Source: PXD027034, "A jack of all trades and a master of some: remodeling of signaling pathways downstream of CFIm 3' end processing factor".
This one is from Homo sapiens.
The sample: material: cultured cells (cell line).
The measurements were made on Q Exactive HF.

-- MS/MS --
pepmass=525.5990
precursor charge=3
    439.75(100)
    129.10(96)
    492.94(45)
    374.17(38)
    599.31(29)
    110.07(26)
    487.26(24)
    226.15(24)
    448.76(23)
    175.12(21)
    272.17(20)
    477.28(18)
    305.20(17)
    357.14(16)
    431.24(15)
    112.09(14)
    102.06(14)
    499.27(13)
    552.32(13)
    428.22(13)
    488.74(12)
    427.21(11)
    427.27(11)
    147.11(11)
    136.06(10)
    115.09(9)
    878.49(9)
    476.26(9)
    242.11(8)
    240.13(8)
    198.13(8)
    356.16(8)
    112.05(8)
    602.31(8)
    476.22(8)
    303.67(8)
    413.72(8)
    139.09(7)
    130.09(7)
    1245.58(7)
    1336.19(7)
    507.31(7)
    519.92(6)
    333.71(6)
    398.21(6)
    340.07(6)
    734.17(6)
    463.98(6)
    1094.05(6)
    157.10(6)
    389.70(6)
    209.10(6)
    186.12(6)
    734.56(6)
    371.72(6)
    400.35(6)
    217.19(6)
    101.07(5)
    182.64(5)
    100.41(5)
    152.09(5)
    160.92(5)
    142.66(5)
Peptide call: no confident match
Observed mass: 1573.775 Da